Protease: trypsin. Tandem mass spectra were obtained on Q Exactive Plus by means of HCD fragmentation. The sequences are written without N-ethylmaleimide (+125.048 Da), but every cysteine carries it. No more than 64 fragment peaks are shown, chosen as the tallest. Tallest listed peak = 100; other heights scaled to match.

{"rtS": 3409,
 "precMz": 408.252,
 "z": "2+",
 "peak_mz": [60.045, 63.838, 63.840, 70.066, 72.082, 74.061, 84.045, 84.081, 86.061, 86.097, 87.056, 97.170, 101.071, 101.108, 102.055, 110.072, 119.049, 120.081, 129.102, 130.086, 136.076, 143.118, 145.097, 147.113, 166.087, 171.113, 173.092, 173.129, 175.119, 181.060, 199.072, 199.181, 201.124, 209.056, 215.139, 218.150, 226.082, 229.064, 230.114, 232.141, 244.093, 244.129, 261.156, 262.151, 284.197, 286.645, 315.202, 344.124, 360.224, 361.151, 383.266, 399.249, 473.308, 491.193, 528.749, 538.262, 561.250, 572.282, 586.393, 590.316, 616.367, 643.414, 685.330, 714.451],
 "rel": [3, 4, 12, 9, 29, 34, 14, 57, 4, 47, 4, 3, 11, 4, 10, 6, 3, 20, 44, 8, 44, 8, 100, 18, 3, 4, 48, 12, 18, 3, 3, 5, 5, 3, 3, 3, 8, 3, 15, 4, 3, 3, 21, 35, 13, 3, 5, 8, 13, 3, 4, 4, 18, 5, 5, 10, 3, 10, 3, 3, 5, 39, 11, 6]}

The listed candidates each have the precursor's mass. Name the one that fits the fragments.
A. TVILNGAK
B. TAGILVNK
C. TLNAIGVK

(B)

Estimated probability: 99%
Fragment assignments: 72.082 is imm(V) | 74.061 is a1 | 84.081 is imm(K-17) | 86.097 is imm(L/I) | 87.056 is imm(N) | 101.108 is imm(K) | 129.102 is y1-18 | 130.086 is y1-17 | 143.118 is int GI-28 | 145.097 is a2 | 147.113 is y1 | 171.113 is int GI | 173.092 is b2 | 230.114 is b3 | 244.129 is y2-17 | 261.156 is y2 | 284.197 is int GIL | 360.224 is y3 | 383.266 is int GILV | 399.249 is prec-18^2 | 473.308 is y4 | 586.393 is y5 | 643.414 is y6 | 714.451 is y7